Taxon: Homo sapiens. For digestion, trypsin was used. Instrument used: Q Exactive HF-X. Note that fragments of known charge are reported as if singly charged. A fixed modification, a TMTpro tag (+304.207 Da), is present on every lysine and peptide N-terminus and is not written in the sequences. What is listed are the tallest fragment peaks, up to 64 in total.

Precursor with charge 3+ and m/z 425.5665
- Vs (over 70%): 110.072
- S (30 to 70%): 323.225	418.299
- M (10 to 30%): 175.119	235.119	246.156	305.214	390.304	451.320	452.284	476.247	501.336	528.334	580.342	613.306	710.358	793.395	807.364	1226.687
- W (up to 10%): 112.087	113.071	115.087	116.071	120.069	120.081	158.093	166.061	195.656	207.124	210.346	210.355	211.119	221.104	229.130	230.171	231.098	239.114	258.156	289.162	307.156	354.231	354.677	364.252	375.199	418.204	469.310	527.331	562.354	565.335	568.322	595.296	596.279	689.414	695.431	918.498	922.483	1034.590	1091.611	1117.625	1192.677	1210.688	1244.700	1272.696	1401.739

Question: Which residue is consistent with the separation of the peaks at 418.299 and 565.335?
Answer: The peaks are 147.036 apart, matching methionine (M) with oxidation with residue mass 147.035.

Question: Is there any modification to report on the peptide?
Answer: Yes, the following: oxidation on M2.

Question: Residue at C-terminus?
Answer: R, arginine.

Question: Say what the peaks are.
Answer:
* 175.119 = y1 +R
* 246.156 = y2 +A
* 375.199 = y3 +E
* 476.247 = y4 +T
* 613.306 = y5 +H
* 307.156 = y5++
* 710.358 = y6 +P
* 418.299 = b1 +I
* 565.335 = b2 +M(ox)
* 158.093 = y1-NH3
* 229.130 = y2-NH3
* 595.296 = y5-H2O
* 596.279 = y5-NH3
* 793.395 = y7-CH4SO
* 501.336 = b2-CH4SO
* 390.304 = a1
* 207.124 = int(PH-CO)
* 211.119 = int(HT-CO)
* 221.104 = int(HT-H2O)
* 231.098 = int(TE)
* 235.119 = int(PH)
* 239.114 = int(HT)
* 110.072 = immonium H
* 112.087 = immonium R-NH3
* 305.214 = tag ion

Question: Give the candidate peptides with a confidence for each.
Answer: IM(ox)PHTEAR
P(correct): 0.99
Competing matches: none